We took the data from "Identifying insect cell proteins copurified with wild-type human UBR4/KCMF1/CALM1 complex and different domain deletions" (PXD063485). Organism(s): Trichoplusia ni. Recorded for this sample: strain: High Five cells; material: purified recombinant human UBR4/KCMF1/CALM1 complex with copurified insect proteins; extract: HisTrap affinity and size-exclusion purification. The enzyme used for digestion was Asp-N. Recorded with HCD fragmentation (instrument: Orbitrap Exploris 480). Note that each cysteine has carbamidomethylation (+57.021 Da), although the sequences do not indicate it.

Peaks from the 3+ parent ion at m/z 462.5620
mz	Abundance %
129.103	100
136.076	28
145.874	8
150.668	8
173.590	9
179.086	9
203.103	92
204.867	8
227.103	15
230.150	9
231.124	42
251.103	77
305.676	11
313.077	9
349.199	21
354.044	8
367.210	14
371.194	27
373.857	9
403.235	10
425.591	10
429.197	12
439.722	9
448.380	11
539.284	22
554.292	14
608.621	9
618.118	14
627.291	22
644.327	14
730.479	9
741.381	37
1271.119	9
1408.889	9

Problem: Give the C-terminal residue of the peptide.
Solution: Serine, S.

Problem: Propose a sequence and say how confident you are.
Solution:
  DYTKHPSKPEPS [0.99]

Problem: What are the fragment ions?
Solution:
136.076 Imm-Y
203.103 y2
227.103 int(PE)
230.150 int(TK)
251.103 a2
349.199 int(TKH-H2O)
367.210 int(TKH)
371.194 y7++
429.197 y4
439.722 y8++
539.284 y5-H2O
554.292 y10++
627.291 b5-H2O
644.327 y6
741.381 y7

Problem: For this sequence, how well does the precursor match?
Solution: The calculated m/z is 462.5614, so the error is +1.4 ppm.